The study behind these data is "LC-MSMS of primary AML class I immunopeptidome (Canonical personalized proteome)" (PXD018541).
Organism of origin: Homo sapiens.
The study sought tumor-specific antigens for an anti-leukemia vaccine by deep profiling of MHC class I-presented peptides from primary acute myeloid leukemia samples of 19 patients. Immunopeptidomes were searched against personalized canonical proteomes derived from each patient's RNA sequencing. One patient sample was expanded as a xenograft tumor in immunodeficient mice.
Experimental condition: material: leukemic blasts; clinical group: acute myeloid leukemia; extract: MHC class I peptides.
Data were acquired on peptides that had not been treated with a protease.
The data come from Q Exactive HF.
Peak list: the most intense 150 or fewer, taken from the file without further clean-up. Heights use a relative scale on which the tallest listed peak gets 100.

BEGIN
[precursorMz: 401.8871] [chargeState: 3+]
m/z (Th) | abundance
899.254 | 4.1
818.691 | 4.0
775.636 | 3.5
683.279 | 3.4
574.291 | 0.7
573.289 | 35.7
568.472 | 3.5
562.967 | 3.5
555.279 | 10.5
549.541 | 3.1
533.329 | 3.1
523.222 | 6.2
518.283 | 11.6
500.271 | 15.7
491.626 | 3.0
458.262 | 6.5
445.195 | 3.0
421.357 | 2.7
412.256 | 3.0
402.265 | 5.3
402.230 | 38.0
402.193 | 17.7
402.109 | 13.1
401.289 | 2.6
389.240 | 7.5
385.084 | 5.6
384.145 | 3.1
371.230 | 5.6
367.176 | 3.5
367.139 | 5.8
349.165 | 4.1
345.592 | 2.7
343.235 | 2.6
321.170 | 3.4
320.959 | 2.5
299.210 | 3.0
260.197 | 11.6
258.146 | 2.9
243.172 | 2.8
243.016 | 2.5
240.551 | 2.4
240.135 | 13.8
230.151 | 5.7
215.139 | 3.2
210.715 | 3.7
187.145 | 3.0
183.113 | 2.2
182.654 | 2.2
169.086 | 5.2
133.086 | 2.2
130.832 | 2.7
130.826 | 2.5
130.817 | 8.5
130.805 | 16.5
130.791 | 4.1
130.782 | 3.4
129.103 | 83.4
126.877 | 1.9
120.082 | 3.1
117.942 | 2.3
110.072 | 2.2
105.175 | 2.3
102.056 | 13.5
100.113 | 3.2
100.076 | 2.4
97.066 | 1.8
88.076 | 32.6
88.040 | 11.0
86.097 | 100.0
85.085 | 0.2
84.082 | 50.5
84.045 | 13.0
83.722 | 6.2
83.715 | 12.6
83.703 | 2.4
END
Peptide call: KTIDDLEEKL (very high, 99%)
Mods: none
Molecular formula: C52H90N12O20
Error: +0.0 ppm
Backbone bonds with an ion: 7 of 9
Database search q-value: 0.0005
Order not fixed by the main ion series: K1-T2, K9-L10
Labelled peaks: imm. E-H2O (84.045), imm. K-NH3 (84.082), imm. K-NH3 M+1 (85.085), imm. L/I (86.097), imm. D (88.040), imm. E (102.056), b2 (230.151), y2-NH3 (243.172), y2 (260.197), b3 (343.235), y3-H2O (371.230), y3 (389.240), int(TIDD) (445.195), b4 (458.262), y4-H2O (500.271), y4 (518.283), b5-H2O (555.279), b5 (573.289), b5 M+1 (574.291)